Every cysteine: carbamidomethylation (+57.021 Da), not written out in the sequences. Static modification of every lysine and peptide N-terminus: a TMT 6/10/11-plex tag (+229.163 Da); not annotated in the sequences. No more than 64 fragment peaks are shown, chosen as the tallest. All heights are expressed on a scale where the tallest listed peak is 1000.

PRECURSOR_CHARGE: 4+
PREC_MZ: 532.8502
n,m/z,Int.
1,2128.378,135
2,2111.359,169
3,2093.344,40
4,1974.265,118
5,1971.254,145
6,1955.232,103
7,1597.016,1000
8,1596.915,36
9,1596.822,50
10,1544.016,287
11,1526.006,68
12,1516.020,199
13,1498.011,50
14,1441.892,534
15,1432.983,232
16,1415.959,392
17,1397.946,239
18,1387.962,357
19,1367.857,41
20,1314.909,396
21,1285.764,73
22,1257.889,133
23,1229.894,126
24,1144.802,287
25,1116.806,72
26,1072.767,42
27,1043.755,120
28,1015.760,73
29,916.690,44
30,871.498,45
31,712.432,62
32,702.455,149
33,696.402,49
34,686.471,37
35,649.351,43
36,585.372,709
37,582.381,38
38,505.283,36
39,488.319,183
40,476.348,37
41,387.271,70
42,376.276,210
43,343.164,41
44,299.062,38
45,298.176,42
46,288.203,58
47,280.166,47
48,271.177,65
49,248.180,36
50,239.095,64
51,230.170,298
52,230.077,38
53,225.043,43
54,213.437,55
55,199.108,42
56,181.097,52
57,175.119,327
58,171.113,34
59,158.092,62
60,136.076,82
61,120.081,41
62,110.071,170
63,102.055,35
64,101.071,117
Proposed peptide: KKVTLGTQPTVLR
Reliability: 99%
Next best: nothing close
PTMs: only the fixed ones
Formula: C88[13C]12H177N22[15N]3O24
Calculated mass: 2127.3712 Da
Share of listed intensity explained: 57%
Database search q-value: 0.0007
Protein match: DNA damage-binding protein 1 (DDB1, Q16531)
Protein positions: 627-639
Protein's organism: Homo sapiens
Neutral mass: 2127.372 Da
Order taken from the database: K1-V3
Explained peaks:
Imm-Q 101.07
y1-NH3 158.09
int. LG 171.11
y1 175.12
int. PT-H2O 181.10
int. PT 199.11
whole tag 230.17
y2-NH3 271.18
int. PTV-H2O 280.17
y2 288.20
int. PTV 298.18
y3 387.27
y4 488.32
y5 585.37
y6-NH3 696.40
y8 871.50
a2 916.69
a3 1015.76
b3 1043.76
a4 1116.81
b4 1144.80
a5 1229.89
b5 1257.89
b6 1314.91
a7 1387.96
b7-H2O 1397.95
b7 1415.96
a8 1516.02
b8-H2O 1526.01
b8 1544.02
precursor 2128.38

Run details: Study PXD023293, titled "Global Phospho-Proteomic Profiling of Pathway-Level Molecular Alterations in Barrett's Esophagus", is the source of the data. The sample derives from Homo sapiens. Recorded for this sample: material: esophageal biopsy; multiplexed: Barrett's esophagus, paired adjacent normal and non-Barrett's control biopsies. Proteins were subjected to digestion with trypsin. Instrument used: Q Exactive HF-X. Charge deconvolution was applied to those fragments whose charge was readable.